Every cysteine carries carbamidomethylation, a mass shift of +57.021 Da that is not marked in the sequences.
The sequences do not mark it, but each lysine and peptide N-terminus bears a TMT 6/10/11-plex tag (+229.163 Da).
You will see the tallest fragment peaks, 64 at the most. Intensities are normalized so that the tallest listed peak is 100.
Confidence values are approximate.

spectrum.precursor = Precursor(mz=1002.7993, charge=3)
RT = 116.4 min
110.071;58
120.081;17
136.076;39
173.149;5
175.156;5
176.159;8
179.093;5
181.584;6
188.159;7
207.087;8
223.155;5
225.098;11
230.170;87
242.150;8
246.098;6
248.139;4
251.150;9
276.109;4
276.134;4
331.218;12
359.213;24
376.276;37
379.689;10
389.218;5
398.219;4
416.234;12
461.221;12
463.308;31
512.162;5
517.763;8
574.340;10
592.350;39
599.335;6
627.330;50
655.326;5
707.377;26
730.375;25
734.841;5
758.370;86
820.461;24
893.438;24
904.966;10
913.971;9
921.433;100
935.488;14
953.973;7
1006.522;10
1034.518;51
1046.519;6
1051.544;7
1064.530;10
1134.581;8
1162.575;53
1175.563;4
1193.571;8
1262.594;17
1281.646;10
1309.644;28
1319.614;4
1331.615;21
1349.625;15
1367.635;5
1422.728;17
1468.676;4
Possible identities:
  EGPNMYIQFLHSS[Phospho]EEDIDESK, probability 0.90
  EGPNMYIQFLHS[Phospho]SEEDIDESK, probability 0.05
These differ only in where the modification sits.
Chemical formula: C122[13C]8H199N28[15N]2O47PS
Bond coverage: 17 of 20
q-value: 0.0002
Protein's organism: Plasmodium falciparum
Neutral mass: 3005.376 Da
Residues whose order the peaks leave open: P3-N4, H11-S13
Assignments, assuming the first:
mz,ion
110.07,imm H
120.08,imm F
136.08,imm Y
207.09,HS-H2O internal
223.16,y2-H2O(2+)
225.10,HS internal
230.17,cleaved tag
242.15,IQ internal
248.14,QF-CO internal
251.15,LH internal
276.13,QF internal
331.22,a1
359.21,b1
376.28,y1
389.22,IQF internal
398.22,FLH internal
416.23,b2
463.31,y2
574.34,y3-H2O
592.35,y3
599.34,a4
627.33,b4
707.38,y4
730.38,a5
758.37,b5
820.46,y5
893.44,a6
921.43,b6
935.49,y6
1006.52,a7
1034.52,b7
1046.52,y7-H2O
1064.53,y7
1134.58,a8
1162.58,b8
1175.56,y8-H2O
1193.57,y8
1262.59,y9-H3PO4
1281.65,a9
1309.64,b9
1349.63,y10-H3PO4
1422.73,b10

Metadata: Source organism: Plasmodium falciparum 3D7. Sample details: strain: 3D7 DiCre PP7-HA:loxP; material: schizonts (saponin-lysed parasite pellet); medium: RPMI 1640 with Albumax II in human erythrocytes; extract: SMOAC phosphopeptide enrichment, basic reversed-phase fractionation; tmt channels: vehicle (DMSO) vs rapamycin-induced PP7 disruption, 5 each; fraction: fraction 4. Digestion enzyme: trypsin. Spectra were acquired by HCD fragmentation; the instrument was Orbitrap Eclipse.